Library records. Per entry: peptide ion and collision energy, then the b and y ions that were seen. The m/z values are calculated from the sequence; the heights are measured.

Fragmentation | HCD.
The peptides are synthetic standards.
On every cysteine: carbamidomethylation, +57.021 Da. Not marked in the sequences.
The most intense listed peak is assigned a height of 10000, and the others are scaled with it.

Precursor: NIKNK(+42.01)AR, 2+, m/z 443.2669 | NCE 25
BEGIN PEAKS
175.119, 400 y1
228.134, 1899 b2
246.156, 300 y2
329.703, 5801 y5^2
386.245, 2600 y6^2
416.262, 600 y3
470.272, 200 b4
530.305, 5400 y4
640.378, 100 b5
658.399, 10000 y5
771.484, 400 y6
END PEAKS

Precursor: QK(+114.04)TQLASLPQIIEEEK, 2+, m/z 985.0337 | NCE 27
BEGIN PEAKS
147.113, 100 y1
276.155, 300 y2
371.204, 700 b2
405.198, 300 y3
472.251, 600 b3
534.241, 900 y4
647.325, 1000 y5
713.394, 300 b5
760.409, 400 y6
784.431, 400 b6
888.467, 100 y7
921.004, 200 y15^2
984.547, 2200 b8
985.520, 10000 y8
1098.604, 900 y9
1185.636, 1801 y10
1256.673, 2300 y11
1322.743, 100 b11
1369.757, 1000 y12
1497.816, 400 y13
1598.864, 900 y14
END PEAKS

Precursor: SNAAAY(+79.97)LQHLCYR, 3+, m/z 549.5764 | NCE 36
BEGIN PEAKS
175.119, 3701 y1
202.082, 9600 b2
273.119, 2700 b3
338.182, 1801 y2
344.156, 200 b4
374.682, 2200 y5^2
438.711, 200 y6^2
495.253, 1899 y7^2
498.213, 6201 y3
611.297, 7998 y4
616.768, 3501 y8^2
652.286, 5601 y9^2
687.805, 2100 y10^2
723.323, 900 y11^2
748.356, 10000 y5
876.414, 5498 y6
989.499, 3601 y7
1232.528, 900 y8
1303.565, 200 y9
END PEAKS

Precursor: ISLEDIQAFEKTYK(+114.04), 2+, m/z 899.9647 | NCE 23
BEGIN PEAKS
201.123, 700 b2
261.156, 10000 y1
314.207, 300 b3
424.219, 3899 y2
443.250, 1500 b4
525.267, 2000 y3
558.277, 4199 b5
653.362, 5200 y4
671.361, 2300 b6
743.365, 1600 y11^2
782.404, 4099 y5
799.420, 3201 b7
799.907, 4500 y12^2
843.423, 5498 y13^2
870.457, 2800 b8
929.473, 6602 y6
1000.510, 8301 y7
1017.525, 1400 b9
1128.568, 7202 y8
1146.568, 2000 b10
1241.652, 2200 y9
1274.663, 800 b11
1356.679, 2500 y10
1375.710, 2900 b12
1485.722, 1000 y11
1538.774, 4500 b13
END PEAKS

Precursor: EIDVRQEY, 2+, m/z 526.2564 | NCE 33
BEGIN PEAKS
182.081, 7759 y1
243.134, 1343 b2
311.124, 298 y2
358.161, 448 b3
371.198, 597 b6^2
595.283, 5674 y4
694.352, 3879 y5
809.379, 10000 y6
870.432, 448 b7
922.463, 298 y7
END PEAKS

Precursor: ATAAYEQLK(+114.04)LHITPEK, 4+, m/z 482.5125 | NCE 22
BEGIN PEAKS
147.113, 400 y1
173.092, 2800 b2
244.129, 300 b3
315.166, 300 b4
362.703, 100 y6^2
373.208, 300 y3
419.245, 500 y7^2
440.926, 300 y10^3
474.256, 700 y4
483.940, 200 y11^3
538.295, 2800 y12^3
540.314, 1600 y8^2
561.974, 2500 y13^3
585.653, 10000 y14^3
587.340, 300 y5
594.312, 200 b15^3
596.856, 2800 y9^2
602.322, 200 b10^2
619.335, 2200 y15^3
660.885, 1899 y10^2
725.407, 2700 y11^2
735.331, 200 b7
806.938, 2100 y12^2
842.457, 1600 y13^2
END PEAKS

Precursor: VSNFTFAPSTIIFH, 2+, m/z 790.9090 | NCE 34
BEGIN PEAKS
156.077, 9102 y1
187.108, 1300 b2
301.151, 3799 b3
303.145, 8901 y2
407.727, 800 y7^2
416.229, 5400 y3
448.219, 1200 b4
529.313, 1400 y4
549.267, 700 b5
630.361, 1100 y5
696.335, 300 b6
717.393, 700 y6
767.372, 300 b7
814.446, 10000 y7
885.483, 4399 y8
1032.551, 3501 y9
1133.599, 3000 y10
1280.667, 800 y11
END PEAKS

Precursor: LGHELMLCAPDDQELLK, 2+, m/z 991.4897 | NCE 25
BEGIN PEAKS
147.113, 1500 y1
260.197, 700 y2
308.172, 3201 b3
373.281, 800 y3
437.214, 6401 b4
550.298, 6699 b5
630.382, 1300 y5
681.339, 9399 b6
745.409, 800 y6
794.423, 8599 b7
805.353, 1600 b14^2
861.895, 1801 b15^2
906.437, 7598 y15^2
918.437, 1000 b16^2
934.948, 1500 y16^2
954.454, 4500 b8
957.489, 10000 y8
1025.491, 6699 b9
1028.526, 6899 y9
1188.557, 7798 y10
1301.641, 8599 y11
1352.597, 900 b12
1432.681, 7300 y12
1545.765, 4700 y13
1674.808, 1899 y14
END PEAKS

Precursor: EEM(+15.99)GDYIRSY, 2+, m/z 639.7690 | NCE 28
BEGIN PEAKS
182.081, 1300 y1
259.092, 1500 b2
269.113, 2300 y2
406.128, 800 b3
425.214, 10000 y3
510.726, 3101 y8^2
538.298, 6201 y4
575.248, 200 y9^2
701.362, 7002 y5
741.240, 100 b6
816.389, 2400 y6
873.410, 8901 y7
1010.425, 200 b8
1020.445, 2000 y8
END PEAKS

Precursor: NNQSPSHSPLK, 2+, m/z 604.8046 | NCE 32
BEGIN PEAKS
147.113, 3000 y1
229.093, 4700 b2
260.197, 800 y2
357.152, 3201 b3
357.250, 3799 y3
383.216, 900 y7^2
426.732, 500 y8^2
444.184, 1899 b4
444.282, 2900 y4
490.762, 500 y9^2
547.783, 1600 y10^2
581.341, 1100 y5
668.373, 900 y6
765.425, 10000 y7
852.457, 7202 y8
949.412, 100 b9
980.516, 1899 y9
1062.496, 700 b10
END PEAKS